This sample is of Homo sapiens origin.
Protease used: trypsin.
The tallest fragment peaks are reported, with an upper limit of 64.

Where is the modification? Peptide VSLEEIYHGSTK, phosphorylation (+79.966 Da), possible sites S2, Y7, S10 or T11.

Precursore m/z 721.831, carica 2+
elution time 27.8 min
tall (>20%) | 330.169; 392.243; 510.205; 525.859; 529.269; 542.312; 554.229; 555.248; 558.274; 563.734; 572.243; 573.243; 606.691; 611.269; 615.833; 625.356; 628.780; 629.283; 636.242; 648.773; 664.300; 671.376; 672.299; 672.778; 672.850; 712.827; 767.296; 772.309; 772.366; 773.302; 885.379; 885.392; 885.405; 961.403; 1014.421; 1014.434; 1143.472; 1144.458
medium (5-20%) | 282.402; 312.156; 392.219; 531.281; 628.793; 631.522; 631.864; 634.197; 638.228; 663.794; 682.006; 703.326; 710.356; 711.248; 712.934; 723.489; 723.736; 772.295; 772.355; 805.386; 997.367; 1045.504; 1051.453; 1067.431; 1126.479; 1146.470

Fits Y7, not S10: y4 at 392.219, y5 at 529.269 and b8 at 1051.453. Y7, not T11, is consistent with y4 at 392.219, y5 at 529.269 and b8 at 1051.453. What is seen for y10++ at 628.780, y6 at 772.309 and y8 at 1014.434 fits Y7 and does not fit S2. Position of the modification: Y7. Written out: VSLEEIY[Phospho]HGSTK.

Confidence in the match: firm, 99%
Peak labels:
312.156: int SLE-H2O
330.169: int SLE
392.219: y4
529.269: y5
558.274: b5
563.734: y9-NH3++
572.243: y9++
628.780: y10++
629.283: y10++ iso1
648.773: b11++
663.794: y11-NH3++
664.300: y11-NH3++ iso1
672.299: y11++
672.850: precursor-H3PO4++
712.827: precursor-H2O++
772.309: y6
885.392: y7
1014.434: y8
1051.453: b8
1143.472: y9